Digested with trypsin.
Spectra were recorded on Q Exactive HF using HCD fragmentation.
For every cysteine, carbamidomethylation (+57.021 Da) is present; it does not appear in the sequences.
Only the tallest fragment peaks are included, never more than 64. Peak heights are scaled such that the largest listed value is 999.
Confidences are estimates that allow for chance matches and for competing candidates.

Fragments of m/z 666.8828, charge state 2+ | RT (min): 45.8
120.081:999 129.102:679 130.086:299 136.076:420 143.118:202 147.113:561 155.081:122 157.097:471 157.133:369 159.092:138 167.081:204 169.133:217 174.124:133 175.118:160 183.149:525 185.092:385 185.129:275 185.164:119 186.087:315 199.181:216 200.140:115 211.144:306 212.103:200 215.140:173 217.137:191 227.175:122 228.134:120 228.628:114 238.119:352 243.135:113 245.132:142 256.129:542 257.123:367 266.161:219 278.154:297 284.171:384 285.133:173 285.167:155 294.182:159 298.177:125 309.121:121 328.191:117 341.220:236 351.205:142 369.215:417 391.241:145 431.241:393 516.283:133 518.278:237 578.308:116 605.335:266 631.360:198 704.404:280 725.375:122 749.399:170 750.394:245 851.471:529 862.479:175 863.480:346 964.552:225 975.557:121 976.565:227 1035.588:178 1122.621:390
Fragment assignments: y1 147.113; y2 278.154; y5 605.335; y6 704.404; y7 851.471; y8 964.552; y9 1035.588; y10 1122.621; b2 211.144; b3 298.177; b4 369.215; y1-H2O 129.102; y1-NH3 130.086; b4-H2O 351.205; a2 183.149; a4 341.220; PSA-H2O internal 238.119; PSA internal 256.129; PSALF internal 516.283; imm(F) 120.081
Interpretation: LPSALFVIDVMK (99%)
Modified residues: none | Elemental formula: C63H105N13O16S | Calculated mass: 1331.7523 Da | Mass error: -0.9 ppm | Matched intensity: 45% | Observed mass: 1331.751 Da | Stretches of unproven order: L1-P2, I8-V10